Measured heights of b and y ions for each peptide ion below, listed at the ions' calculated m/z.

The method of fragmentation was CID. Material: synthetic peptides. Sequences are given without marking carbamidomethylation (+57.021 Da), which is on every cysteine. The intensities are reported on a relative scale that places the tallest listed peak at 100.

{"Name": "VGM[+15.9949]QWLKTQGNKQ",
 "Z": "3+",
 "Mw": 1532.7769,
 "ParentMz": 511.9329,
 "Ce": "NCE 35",
 "masses": [147.08, 157.10, 195.11, 275.17, 287.65, 304.13, 338.17, 389.21, 402.22, 430.23, 432.19, 446.24, 458.76, 480.75, 544.78, 551.80, 573.29, 574.29, 615.83, 618.27, 630.31, 675.34, 689.35, 694.36, 717.86, 731.35, 803.44, 859.45, 916.52, 960.50, 1088.56, 1102.60, 1145.58, 1259.62],
 "heights": [2, 2, 1, 2, 2, 8, 8, 3, 48, 2, 9, 36, 40, 8, 12, 54, 3, 5, 59, 11, 5, 21, 63, 39, 100, 21, 2, 7, 1, 3, 1, 1, 1, 1],
 "ann": ["y1", "b2", "y3^2", "y2", "y5^2", "b3", "y6^2", "y3", "y7^2", "b7^2", "b4", "y4", "y8^2", "b8^2", "b9^2", "y9^2", "b10^2", "y5", "y10^2", "b5", "b11^2", "y6", "y11^2", "b12^2", "y12^2", "b6", "y7", "b7", "y8", "b8", "b9", "y9", "b10", "b11"]}

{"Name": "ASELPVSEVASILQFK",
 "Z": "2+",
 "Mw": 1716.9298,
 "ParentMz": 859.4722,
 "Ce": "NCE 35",
 "masses": [288.12, 294.18, 401.20, 422.24, 453.28, 498.26, 535.32, 561.31, 597.32, 648.41, 659.37, 684.36, 715.92, 735.44, 780.44, 806.48, 813.40, 823.95, 905.55, 912.47, 983.50, 1034.59, 1070.54, 1121.62, 1183.62, 1220.69, 1296.70, 1317.74, 1424.76, 1430.83, 1559.87, 1571.83],
 "heights": [4, 6, 13, 11, 1, 1, 24, 1, 6, 6, 41, 5, 15, 30, 1, 23, 6, 1, 14, 11, 14, 11, 3, 22, 7, 4, 11, 100, 7, 2, 1, 3],
 "ann": ["b3", "y2", "b4", "y3", "y8^2", "b5", "y4", "y10^2", "b6", "y5", "y12^2", "b7", "y13^2", "y6", "y14^2", "y7", "b8", "y15^2", "y8", "b9", "b10", "y9", "b11", "y10", "b12", "y11", "b13", "y12", "b14", "y13", "y14", "b15"]}

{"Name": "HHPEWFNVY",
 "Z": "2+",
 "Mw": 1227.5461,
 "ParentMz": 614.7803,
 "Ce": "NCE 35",
 "masses": [182.08, 251.11, 275.13, 281.15, 372.18, 395.19, 417.69, 474.71, 501.22, 524.24, 542.26, 546.25, 687.30, 728.34, 834.37, 857.38, 948.41, 954.44, 1047.48, 1091.49],
 "heights": [1, 1, 2, 2, 1, 1, 1, 34, 3, 100, 2, 1, 3, 2, 4, 1, 7, 1, 3, 1],
 "ann": ["y1", "b4^2", "b2", "y2", "b3", "y3", "b6^2", "b7^2", "b4", "b8^2", "y4", "y8^2", "b5", "y5", "b6", "y6", "b7", "y7", "b8", "y8"]}

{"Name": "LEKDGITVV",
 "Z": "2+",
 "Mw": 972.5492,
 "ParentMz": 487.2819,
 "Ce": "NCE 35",
 "masses": [217.15, 243.13, 272.14, 318.20, 328.68, 366.22, 371.23, 379.21, 428.74, 430.74, 431.29, 488.31, 543.28, 603.33, 656.36, 731.43, 757.41, 856.48, 860.47],
 "heights": [9, 17, 1, 15, 2, 1, 47, 4, 100, 11, 11, 1, 2, 5, 19, 35, 17, 21, 4],
 "ann": ["y2", "b2", "b5^2", "y3", "b6^2", "y7^2", "b3", "b7^2", "b8^2", "y8^2", "y4", "y5", "b5", "y6", "b6", "y7", "b7", "b8", "y8"]}

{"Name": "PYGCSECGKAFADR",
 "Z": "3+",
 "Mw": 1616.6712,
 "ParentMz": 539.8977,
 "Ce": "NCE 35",
 "masses": [175.12, 181.10, 261.12, 290.15, 290.15, 318.14, 354.20, 361.18, 382.71, 462.72, 478.18, 508.25, 520.20, 555.72, 565.21, 570.76, 579.29, 629.26, 650.77, 664.77, 679.28, 694.25, 707.38, 722.29, 760.82, 764.40, 854.28, 911.30, 924.44, 1039.40, 1053.48, 1110.43, 1140.51, 1257.50, 1300.54, 1357.56],
 "heights": [3, 1, 5, 1, 1, 1, 1, 2, 1, 5, 1, 6, 1, 1, 1, 6, 9, 1, 7, 1, 100, 6, 1, 7, 48, 2, 1, 1, 1, 1, 1, 1, 1, 1, 1, 1],
 "ann": ["y1", "y3^2", "b2", "y2", "y5^2", "b3", "y6^2", "y3", "y7^2", "y8^2", "b4", "y4", "b9^2", "b10^2", "b5", "y10^2", "y5", "b11^2", "y11^2", "b12^2", "y12^2", "b6", "y6", "b13^2", "y13^2", "y7", "b7", "b8", "y8", "b9", "y9", "b10", "y10", "b11", "y11", "y12"]}

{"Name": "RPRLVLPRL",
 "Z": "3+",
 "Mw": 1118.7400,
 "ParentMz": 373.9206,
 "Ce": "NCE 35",
 "masses": [127.58, 132.10, 193.13, 205.63, 249.67, 254.16, 262.18, 288.20, 299.21, 311.71, 368.25, 385.26, 410.26, 416.78, 433.80, 482.33, 494.83, 498.34, 597.41, 622.41, 710.49, 735.50, 832.55],
 "heights": [1, 4, 5, 39, 2, 16, 7, 1, 1, 13, 54, 67, 2, 7, 9, 100, 4, 34, 19, 1, 14, 1, 1],
 "ann": ["b2^2", "y1", "y3^2", "b3^2", "y4^2", "b2", "b4^2", "y2", "y5^2", "b5^2", "b6^2", "y3", "b3", "b7^2", "y7^2", "y8^2", "b8^2", "y4", "y5", "b5", "y6", "b6", "b7"]}

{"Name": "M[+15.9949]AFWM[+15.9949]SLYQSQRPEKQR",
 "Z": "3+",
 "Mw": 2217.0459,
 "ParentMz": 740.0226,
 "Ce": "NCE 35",
 "masses": [216.14, 219.08, 303.18, 329.19, 366.15, 407.24, 431.27, 471.27, 514.78, 552.23, 560.32, 578.81, 657.37, 660.34, 699.26, 716.89, 760.40, 781.35, 786.29, 813.47, 833.92, 899.38, 926.96, 941.53, 958.45, 1000.49, 1022.47, 1028.56, 1036.01, 1062.44, 1156.62, 1190.50, 1277.53, 1519.80, 1561.69, 1658.75, 1787.79],
 "heights": [1, 3, 2, 1, 13, 3, 4, 4, 8, 8, 2, 7, 7, 19, 17, 17, 42, 20, 2, 4, 51, 3, 100, 2, 3, 60, 3, 1, 6, 2, 1, 1, 1, 1, 1, 1, 1],
 "ann": ["y3^2", "b2", "y2", "y5^2", "b3", "y6^2", "y3", "y7^2", "y8^2", "b4", "y4", "y9^2", "y5", "y10^2", "b5", "y11^2", "y12^2", "b12^2", "b6", "y6", "y13^2", "b7", "y14^2", "y7", "b15^2", "y15^2", "b16^2", "y8", "y16^2", "b8", "y9", "b9", "b10", "y12", "b12", "b13", "b14"]}

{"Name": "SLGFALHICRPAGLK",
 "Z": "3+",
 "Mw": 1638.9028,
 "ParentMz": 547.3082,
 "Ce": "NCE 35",
 "masses": [159.11, 194.63, 201.12, 243.16, 258.14, 260.20, 317.22, 321.21, 363.70, 388.26, 401.22, 405.21, 420.24, 457.77, 476.25, 485.31, 526.30, 578.31, 582.84, 589.33, 618.36, 626.83, 641.41, 662.35, 690.86, 691.89, 720.40, 726.39, 747.41, 776.94, 801.44, 839.48, 914.52, 999.51, 1051.58, 1155.61, 1164.67],
 "heights": [1, 1, 4, 1, 1, 1, 1, 1, 1, 1, 1, 1, 1, 2, 1, 5, 4, 1, 4, 1, 11, 2, 1, 1, 1, 6, 100, 1, 3, 1, 1, 1, 1, 1, 1, 1, 1],
 "ann": ["y3^2", "y4^2", "b2", "y5^2", "b3", "y2", "y3", "y6^2", "b7^2", "y4", "y7^2", "b4", "b8^2", "y8^2", "b5", "y5", "y9^2", "b10^2", "y10^2", "b6", "y11^2", "b11^2", "y6", "b12^2", "b13^2", "y12^2", "y13^2", "b7", "b14^2", "y14^2", "y7", "b8", "y8", "b9", "y9", "b10", "y10"]}

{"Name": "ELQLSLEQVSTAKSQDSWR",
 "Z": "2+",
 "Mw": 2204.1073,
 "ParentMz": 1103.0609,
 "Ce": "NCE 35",
 "masses": [361.20, 371.19, 448.23, 484.28, 563.26, 571.31, 583.28, 632.82, 684.39, 691.32, 696.85, 714.39, 761.37, 778.35, 813.44, 817.91, 821.94, 861.43, 879.45, 906.44, 917.97, 941.49, 977.48, 982.00, 1016.01, 1038.54, 1040.56, 1078.53, 1127.59, 1165.56, 1228.64, 1264.63, 1299.68, 1392.69, 1427.77, 1514.81, 1521.73, 1634.81, 1642.86, 1721.85, 1757.89, 1834.93, 1844.92, 1962.99],
 "heights": [1, 4, 35, 3, 6, 5, 2, 1, 3, 9, 3, 1, 7, 68, 9, 4, 1, 17, 1, 39, 21, 7, 33, 17, 1, 17, 20, 25, 3, 100, 2, 42, 4, 41, 1, 5, 34, 14, 4, 20, 37, 4, 1, 1],
 "ann": ["y2", "b3", "y3", "b4", "y4", "b5", "y10^2", "y11^2", "b6", "y5", "y12^2", "b13^2", "y13^2", "y6", "b7", "y14^2", "b15^2", "y15^2", "b16^2", "y7", "y16^2", "b8", "y8", "y17^2", "b18^2", "y18^2", "b9", "y9", "b10", "y10", "b11", "y11", "b12", "y12", "b13", "b14", "y13", "y14", "b15", "y15", "b16", "y16", "b17", "y17"]}